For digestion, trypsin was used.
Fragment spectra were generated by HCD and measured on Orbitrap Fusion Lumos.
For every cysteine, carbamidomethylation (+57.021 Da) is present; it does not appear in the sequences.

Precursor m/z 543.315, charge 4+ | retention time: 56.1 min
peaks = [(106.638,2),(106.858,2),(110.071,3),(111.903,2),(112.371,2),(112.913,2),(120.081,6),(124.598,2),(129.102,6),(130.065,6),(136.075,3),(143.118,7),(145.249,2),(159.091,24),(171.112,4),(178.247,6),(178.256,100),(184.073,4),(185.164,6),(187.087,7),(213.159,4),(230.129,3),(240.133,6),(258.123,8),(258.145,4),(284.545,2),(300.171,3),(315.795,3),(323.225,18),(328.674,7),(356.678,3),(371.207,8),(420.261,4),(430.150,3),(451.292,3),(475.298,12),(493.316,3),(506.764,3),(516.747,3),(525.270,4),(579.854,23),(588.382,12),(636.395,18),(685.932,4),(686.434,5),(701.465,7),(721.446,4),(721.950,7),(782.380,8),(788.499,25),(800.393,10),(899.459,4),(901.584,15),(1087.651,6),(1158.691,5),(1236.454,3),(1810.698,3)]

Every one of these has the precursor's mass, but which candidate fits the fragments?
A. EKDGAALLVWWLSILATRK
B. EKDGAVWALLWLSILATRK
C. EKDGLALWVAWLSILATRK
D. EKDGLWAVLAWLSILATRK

Candidate D. Compare the matched b and y ions: 9 for A, 9 for B, 11 for C and 16 for D.

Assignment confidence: very strong, 99%
Peak identities:
788.499 → y(7)
159.091 → imm. W
579.854 → y(10)²⁺
636.395 → y(11)²⁺
901.584 → y(8)
588.382 → y(5)
475.298 → y(4)
800.393 → b(7)
258.123 → internal-WA
371.207 → internal-LWA
782.380 → b(7)-H2O
187.087 → b(3)²⁺
701.465 → y(6)
143.118 → internal-GL-CO
129.102 → y(1)-H2O
185.164 → internal-VL-CO
240.133 → b(2)-H2O
1087.651 → y(9)
1158.691 → y(10)
686.434 → y(12)²⁺ 13C
258.145 → b(2)
899.459 → b(8)
525.270 → b(5)-H2O
213.159 → internal-VL
685.932 → y(12)²⁺
721.446 → y(13)²⁺
171.112 → internal-GL
451.292 → y(8)²⁺
300.171 → internal-LW
230.129 → internal-WA-CO